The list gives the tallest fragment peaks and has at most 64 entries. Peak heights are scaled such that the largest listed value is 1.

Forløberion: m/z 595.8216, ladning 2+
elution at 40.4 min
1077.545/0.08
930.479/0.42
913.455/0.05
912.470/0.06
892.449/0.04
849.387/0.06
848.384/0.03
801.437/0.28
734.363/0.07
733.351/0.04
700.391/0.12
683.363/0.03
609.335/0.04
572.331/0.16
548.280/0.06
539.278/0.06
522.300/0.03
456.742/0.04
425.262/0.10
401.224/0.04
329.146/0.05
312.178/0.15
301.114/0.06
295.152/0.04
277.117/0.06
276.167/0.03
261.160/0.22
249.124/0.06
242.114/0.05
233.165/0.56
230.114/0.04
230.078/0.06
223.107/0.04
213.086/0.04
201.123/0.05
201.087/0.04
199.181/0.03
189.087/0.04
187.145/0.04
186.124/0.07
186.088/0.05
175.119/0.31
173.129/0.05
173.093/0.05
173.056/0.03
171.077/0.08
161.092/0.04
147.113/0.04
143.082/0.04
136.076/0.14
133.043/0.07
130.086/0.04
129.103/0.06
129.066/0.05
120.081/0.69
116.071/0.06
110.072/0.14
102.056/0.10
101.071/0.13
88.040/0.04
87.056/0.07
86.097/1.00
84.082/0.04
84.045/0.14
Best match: LFETQFIHR (almost certain, 99%)
Modified residues: none; Molecular formula: C56H83N15O14; Order taken from the database: none
Matched peaks:
imm(L/I)	86.097
imm(F)	120.081
a(2)+	233.165
y(7)+	930.479
y(1)+	175.119
y(6)+	801.437
b(2)+	261.160
y(4)+	572.331
y(2)+	312.178
imm(E-H2O)	84.045
imm(H)	110.072
imm(Q)	101.071
y(5)+	700.391
y(3)+	425.262
imm(E)	102.056
y(8)+	1077.545
int FE	277.117
y(7)-H2O+	912.470
int FE-CO	249.124
y(8)++	539.278
y(7)-NH3+	913.455
y(6)++	401.224
y(7)-H2O++	456.742
y(2)-NH3+	295.152
int TQ	230.114
y(5)-NH3+	683.363

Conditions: Enzymatic digestion was performed using trypsin. Fragmentation technique: HCD.